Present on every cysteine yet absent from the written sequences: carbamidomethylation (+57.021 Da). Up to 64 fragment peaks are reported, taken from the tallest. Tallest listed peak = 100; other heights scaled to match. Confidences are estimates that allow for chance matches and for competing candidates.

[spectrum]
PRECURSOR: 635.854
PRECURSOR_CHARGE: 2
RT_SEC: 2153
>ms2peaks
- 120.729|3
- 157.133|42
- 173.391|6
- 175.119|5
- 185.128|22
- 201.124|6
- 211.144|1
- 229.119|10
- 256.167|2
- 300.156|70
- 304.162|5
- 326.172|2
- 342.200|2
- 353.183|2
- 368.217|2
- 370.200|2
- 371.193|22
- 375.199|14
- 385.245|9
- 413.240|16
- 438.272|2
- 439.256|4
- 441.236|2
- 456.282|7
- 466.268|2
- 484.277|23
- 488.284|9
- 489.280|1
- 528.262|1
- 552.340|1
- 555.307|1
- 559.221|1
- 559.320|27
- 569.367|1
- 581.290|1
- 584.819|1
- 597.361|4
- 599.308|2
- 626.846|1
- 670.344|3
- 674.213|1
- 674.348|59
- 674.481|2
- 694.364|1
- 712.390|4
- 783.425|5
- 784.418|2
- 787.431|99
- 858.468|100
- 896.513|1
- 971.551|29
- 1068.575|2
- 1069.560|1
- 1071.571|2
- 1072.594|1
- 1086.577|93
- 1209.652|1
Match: AIDLALDAIAER
Estimated confidence: secure
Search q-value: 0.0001 | Order not shown by the fragments: A1-I2
Interpreted peaks: {"858.468": "y8", "787.431": "y7", "1086.577": "y10", "300.156": "b3", "674.348": "y6", "157.133": "a2", "971.551": "y9", "559.320": "y5", "484.277": "b5", "371.193": "int(ALDA)", "185.128": "b2", "413.240": "b4", "375.199": "y3", "229.119": "int(ID)", "488.284": "y4", "385.245": "a4", "456.282": "a5", "201.124": "int(ID-CO)", "304.162": "y2", "783.425": "b8", "175.119": "y1", "597.361": "b6", "712.390": "b7", "342.200": "int(IDL)", "1068.575": "y10-H2O", "466.268": "b5-H2O", "256.167": "int(AIA)", "1069.560": "y10-NH3", "569.367": "a6", "626.846": "parent-H2O^2", "896.513": "b9"}

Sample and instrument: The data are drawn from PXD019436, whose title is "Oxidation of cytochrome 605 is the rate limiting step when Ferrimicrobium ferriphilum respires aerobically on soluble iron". The sample was taken from Ferrimicrobium acidiphilum DSM 19497. Experimental condition: run type: fraction series; strain: DSM 19497; material: cells; fraction: basic reverse phase fraction 09. Digestion was done with trypsin. Measured on Orbitrap Fusion (HCD).